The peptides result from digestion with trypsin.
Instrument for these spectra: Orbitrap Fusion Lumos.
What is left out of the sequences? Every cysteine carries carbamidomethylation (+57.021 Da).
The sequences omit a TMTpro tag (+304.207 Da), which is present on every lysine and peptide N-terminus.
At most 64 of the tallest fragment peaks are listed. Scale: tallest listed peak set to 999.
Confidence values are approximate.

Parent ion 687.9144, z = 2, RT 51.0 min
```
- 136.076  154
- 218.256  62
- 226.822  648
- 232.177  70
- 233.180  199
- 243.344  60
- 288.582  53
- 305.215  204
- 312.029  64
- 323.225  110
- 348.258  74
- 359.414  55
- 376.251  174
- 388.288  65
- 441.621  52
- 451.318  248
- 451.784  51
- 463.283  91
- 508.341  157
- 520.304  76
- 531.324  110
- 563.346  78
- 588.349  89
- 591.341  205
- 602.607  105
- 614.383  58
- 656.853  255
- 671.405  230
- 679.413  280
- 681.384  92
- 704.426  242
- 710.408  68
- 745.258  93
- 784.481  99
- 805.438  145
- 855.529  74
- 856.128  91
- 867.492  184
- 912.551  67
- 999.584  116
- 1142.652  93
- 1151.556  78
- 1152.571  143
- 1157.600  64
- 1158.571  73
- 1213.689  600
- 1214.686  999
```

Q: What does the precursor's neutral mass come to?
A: In daltons, 1373.814, from (m/z − 1.00728) × 2.

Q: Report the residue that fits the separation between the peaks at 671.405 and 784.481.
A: Gap of 113.076 observed, consistent with residue mass 113.084 for leucine or isoleucine (L/I).

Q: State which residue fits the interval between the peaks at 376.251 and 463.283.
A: A residue mass of 87.032, that of serine (S), matches the observed gap of 87.032.

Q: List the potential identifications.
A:
* ASGALYGK [near certain, 99%]

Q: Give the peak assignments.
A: imm. Y at 136.08; tag ion at 305.22; a1 at 348.26; b1 at 376.25; y1 at 451.32; b2 at 463.28; y2 at 508.34; b3 at 520.30; a4 at 563.35; b4 at 591.34; y3 at 671.41; b5 at 704.43; y4 at 784.48; y5 at 855.53; b6 at 867.49; y6 at 912.55; y7 at 999.58

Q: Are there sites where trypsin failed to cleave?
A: None were missed.

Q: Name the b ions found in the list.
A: b1, b2, b3, b4, b5 and b6.

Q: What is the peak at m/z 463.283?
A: The m/z 463.283 peak is b2, meaning the first 2 residues (AS), charge 1+.